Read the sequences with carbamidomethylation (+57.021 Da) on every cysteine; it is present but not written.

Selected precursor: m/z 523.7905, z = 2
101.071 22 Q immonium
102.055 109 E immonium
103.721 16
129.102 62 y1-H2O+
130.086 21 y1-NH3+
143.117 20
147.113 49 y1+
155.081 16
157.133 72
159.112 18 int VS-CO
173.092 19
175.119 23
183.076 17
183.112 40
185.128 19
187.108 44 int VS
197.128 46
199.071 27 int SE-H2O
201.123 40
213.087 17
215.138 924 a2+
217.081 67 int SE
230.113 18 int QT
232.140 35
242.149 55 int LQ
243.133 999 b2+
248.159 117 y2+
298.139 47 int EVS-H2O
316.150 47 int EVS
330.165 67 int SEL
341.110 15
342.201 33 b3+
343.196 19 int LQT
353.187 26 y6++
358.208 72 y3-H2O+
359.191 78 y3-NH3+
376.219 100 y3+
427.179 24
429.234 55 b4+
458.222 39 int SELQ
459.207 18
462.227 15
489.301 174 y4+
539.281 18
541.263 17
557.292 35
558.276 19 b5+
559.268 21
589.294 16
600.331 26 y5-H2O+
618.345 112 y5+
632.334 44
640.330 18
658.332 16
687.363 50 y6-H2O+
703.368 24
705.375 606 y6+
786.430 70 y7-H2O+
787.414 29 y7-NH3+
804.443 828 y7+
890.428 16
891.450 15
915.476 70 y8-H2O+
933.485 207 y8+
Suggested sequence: LEVSELQTK
Probability: 99%
Formula: C45H79N11O17
Mass error: +0.9 ppm
Intensity explained: 88%
Bonds covered: 8 of 8
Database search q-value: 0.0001
Protein: C2 domain-containing protein (AXG93_879s1070, A0A176WS12)
Species: Marchantia polymorpha
Measured neutral mass: 1045.566 Da
Residues whose order the peaks leave open: none

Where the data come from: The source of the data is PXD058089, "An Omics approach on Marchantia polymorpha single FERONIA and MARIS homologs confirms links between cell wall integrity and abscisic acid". The biological material was derived from Marchantia polymorpha. Digestion: trypsin. For these measurements the instrument was Q Exactive Plus and fragmentation was done by HCD.